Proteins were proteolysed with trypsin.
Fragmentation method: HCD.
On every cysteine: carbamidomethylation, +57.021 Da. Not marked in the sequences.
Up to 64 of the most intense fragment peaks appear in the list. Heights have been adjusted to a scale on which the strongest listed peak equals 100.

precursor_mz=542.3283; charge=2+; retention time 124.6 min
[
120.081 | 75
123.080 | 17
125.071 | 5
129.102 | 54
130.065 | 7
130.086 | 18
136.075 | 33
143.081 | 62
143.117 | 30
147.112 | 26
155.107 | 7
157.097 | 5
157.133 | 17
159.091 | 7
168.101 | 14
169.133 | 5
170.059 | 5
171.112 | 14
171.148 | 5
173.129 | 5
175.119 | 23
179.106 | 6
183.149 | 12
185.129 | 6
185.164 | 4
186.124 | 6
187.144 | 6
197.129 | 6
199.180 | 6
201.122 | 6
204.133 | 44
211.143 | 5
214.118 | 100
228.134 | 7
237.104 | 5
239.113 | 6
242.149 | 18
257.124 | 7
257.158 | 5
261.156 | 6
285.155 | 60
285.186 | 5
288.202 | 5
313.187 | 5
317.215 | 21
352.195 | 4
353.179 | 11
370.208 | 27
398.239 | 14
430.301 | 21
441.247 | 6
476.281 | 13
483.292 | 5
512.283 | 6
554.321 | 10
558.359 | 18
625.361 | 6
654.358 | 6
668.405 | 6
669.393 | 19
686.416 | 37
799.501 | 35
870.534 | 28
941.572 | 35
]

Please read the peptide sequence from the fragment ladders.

At charge 2+, a precursor m/z of 542.3283 gives a neutral mass of 1082.642 Da.

Start at 19.018 (water plus a proton) and follow the y series from the C-terminus:
y1 147.112: +128.094 = K
y2 204.133: +57.021 = G
y3 317.215: +113.082 = L/I
y4 430.301: +113.086 = L/I
y5 558.359: +128.058 = Q
y6 686.416: +128.057 = Q
y7 799.501: +113.085 = L/I
y8 870.534: +71.033 = A
y9 941.572: +71.038 = A
Interval from the last y ion to the full peptide (MH+): 142.08 = perhaps A + A

b ions: N-terminus first, starting mass one proton (1.007):
b ion 143.081: +142.074 = perhaps A + A
b ion 214.118: +71.037 = A
b ion 285.155: +71.037 = A
b ion 398.239: +113.084 = L/I
b ion 654.358: +256.119 = perhaps Q + Q

Partial sequence: <142.074>AALQQLLGK. L is written for L/I.

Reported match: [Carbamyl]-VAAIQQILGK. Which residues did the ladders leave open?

142.074 = [Carbamyl]-V (calculated 142.074)
Peptide mass: 1082.645 Da (calculated).

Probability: 99%
Ions assigned: [(129.102, "y1-H2O"), (130.086, "y1-NH3"), (143.081, "b1"), (143.117, "internal LG-CO"), (147.112, "y1"), (157.133, "internal AI-CO"), (171.112, "internal LG"), (185.129, "internal AI"), (186.124, "a2"), (204.133, "y2"), (214.118, "b2"), (242.149, "internal IQ"), (257.124, "internal QQ"), (257.158, "a3"), (285.155, "b3"), (313.187, "internal AIQ"), (317.215, "y3"), (370.208, "internal IQQ"), (398.239, "b4"), (430.301, "y4"), (441.247, "internal AIQQ"), (483.292, "internal IQQI"), (558.359, "y5"), (654.358, "b6"), (669.393, "y6-NH3"), (686.416, "y6"), (799.501, "y7"), (870.534, "y8"), (941.572, "y9")]